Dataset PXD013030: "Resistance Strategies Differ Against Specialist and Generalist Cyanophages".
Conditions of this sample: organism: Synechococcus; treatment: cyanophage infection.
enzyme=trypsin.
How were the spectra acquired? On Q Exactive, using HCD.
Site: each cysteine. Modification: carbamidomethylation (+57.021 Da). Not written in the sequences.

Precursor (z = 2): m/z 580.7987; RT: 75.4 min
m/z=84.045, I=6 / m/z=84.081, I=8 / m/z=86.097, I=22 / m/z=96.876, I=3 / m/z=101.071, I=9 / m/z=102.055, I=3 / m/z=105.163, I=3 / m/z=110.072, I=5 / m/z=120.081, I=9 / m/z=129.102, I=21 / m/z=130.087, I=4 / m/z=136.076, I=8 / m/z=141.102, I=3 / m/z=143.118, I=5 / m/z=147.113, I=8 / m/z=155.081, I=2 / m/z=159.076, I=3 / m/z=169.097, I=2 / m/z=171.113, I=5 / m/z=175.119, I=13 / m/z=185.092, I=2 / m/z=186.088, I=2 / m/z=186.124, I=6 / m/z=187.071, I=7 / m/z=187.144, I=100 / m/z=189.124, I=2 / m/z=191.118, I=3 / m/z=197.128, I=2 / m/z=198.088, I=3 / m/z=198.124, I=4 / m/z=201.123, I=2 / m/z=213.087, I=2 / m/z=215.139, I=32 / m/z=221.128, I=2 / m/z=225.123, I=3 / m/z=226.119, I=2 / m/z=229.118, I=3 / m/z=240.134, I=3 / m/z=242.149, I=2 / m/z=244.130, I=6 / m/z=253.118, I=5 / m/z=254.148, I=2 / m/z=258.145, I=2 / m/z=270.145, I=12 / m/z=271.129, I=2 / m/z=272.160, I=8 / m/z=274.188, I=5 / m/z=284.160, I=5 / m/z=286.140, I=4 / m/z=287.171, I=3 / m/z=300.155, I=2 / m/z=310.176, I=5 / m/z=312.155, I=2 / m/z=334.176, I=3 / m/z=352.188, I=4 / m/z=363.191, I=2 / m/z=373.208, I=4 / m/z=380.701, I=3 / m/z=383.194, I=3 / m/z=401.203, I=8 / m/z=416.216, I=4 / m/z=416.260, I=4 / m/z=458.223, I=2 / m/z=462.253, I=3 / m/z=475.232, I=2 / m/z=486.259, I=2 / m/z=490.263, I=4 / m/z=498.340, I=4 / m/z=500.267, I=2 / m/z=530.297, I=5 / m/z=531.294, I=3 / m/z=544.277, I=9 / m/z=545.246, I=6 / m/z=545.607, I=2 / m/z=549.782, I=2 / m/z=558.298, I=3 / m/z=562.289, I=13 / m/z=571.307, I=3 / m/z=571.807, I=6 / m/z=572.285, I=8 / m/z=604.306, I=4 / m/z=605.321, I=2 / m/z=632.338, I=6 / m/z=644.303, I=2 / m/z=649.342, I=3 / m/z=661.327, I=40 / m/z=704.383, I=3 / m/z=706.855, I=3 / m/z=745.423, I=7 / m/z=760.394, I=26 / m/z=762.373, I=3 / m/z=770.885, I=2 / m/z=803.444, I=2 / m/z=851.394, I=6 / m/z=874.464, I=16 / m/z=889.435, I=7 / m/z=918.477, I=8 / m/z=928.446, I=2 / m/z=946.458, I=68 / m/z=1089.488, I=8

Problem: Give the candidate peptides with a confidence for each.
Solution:
1. TLGEVGNSEVR, 99%

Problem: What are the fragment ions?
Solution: 175.119 -> y1 | 274.188 -> y2 | 490.263 -> y4 | 604.306 -> y5 | 661.327 -> y6 | 760.394 -> y7 | 380.701 -> y7^2+ | 889.435 -> y8 | 946.458 -> y9 | 215.139 -> b2 | 272.160 -> b3 | 401.203 -> b4 | 500.267 -> b5 | 644.303 -> y6-NH3 | 928.446 -> y9-H2O | 197.128 -> b2-H2O | 254.148 -> b3-H2O | 383.194 -> b4-H2O | 187.144 -> a2 | 373.208 -> a4 | 572.285 -> precursor-NH3^2+ | 143.118 -> internal-LG-CO | 159.076 -> internal-GE-CO | 171.113 -> internal-LG | 187.071 -> internal-GE | 201.123 -> internal-EV-CO | 229.118 -> internal-EV | 286.140 -> internal-GEV | 300.155 -> internal-LGE | 84.045 -> E-H2O immonium | 86.097 -> L/I immonium | 102.055 -> E immonium

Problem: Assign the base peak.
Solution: m/z 187.144 is due to a2, that is, the first 2 residues (TL), charge 1+, minus CO.

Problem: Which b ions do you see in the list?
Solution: b2, b3, b4 and b5.

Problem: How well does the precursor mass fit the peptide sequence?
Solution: The theoretical value, m/z 580.7989, yields a relative error of -0.4 ppm.